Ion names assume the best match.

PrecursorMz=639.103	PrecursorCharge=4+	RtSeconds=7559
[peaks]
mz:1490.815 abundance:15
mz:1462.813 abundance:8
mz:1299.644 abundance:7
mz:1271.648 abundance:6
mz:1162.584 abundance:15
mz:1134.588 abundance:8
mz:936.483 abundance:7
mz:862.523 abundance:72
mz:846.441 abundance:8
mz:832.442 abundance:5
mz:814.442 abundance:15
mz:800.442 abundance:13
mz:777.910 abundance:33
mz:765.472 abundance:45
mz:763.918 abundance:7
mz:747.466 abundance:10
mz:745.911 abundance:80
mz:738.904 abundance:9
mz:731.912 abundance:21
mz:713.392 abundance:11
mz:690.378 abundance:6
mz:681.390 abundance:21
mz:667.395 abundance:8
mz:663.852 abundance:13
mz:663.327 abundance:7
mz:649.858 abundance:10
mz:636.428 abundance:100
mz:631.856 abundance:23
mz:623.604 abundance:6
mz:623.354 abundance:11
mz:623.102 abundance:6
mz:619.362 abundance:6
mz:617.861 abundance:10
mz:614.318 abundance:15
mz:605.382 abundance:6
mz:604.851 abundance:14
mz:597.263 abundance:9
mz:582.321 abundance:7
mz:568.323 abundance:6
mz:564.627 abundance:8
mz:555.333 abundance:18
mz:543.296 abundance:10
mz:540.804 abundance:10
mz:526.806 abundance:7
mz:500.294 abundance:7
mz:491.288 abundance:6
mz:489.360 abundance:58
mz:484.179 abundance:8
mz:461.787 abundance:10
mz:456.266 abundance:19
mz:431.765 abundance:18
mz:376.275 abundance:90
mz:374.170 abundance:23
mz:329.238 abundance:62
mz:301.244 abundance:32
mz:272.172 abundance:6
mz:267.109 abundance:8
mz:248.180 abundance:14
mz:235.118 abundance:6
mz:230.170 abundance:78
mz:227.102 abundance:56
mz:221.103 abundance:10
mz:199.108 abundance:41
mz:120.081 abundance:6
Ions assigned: imm. F 120.081, PE-CO internal 199.108, PE internal 227.102, whole tag 230.170, HP internal 235.118, EH internal 267.109, a1 301.244, b1 329.238, PEF internal 374.170, y1 376.275, y5²⁺ 431.765, y2 489.360, y6-H2O²⁺ 491.288, y6²⁺ 500.294, b8²⁺ 540.804, b3 555.333, b13³⁺ 564.627, b9²⁺ 614.318, p-CH4SO⁴⁺ 623.102, p-CH4SO⁴⁺ 13C 623.354, p-CH4SO⁴⁺ 13C2 623.604, y3 636.428, b10²⁺ 663.852, b11²⁺ 713.392, y4-H2O 747.466, y4 765.472, b12²⁺ 777.910, b13²⁺ 846.441, y5 862.523, b12-CH4SO 1490.815
Call: (tmt)-VPEARPNSM(ox)VVEHPEFLK(tmt)
Reliability: firm, 99%
PTMs: a TMT 6/10/11-plex tag on the N-terminus, oxidation on M9 and a TMT 6/10/11-plex tag on K18
Elemental formula: C109[13C]8H187N27[15N]2O32S
Monoisotopic mass: 2552.3827 Da
Matched intensity: 68%
Bonds covered: 12 of 17
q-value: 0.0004
Protein: Gelsolin (GSN, P06396)
Species: Homo sapiens
Neutral mass: 2552.383 Da
Stretches of unproven order: P2-E3, A4-S8

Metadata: The sample derives from Homo sapiens. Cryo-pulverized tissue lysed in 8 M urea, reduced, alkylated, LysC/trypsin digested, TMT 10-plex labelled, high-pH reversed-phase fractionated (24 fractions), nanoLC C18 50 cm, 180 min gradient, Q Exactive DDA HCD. The sample: material: lung tissue; clinical group: never-smoker lung adenocarcinoma without EGFR or ALK alteration; extract: tryptic peptides, high-pH reversed-phase fraction, global proteome; fraction: 13. Enzymatic digestion was performed using trypsin. The peptide ions were fragmented by HCD; the mass spectrometer was Q Exactive.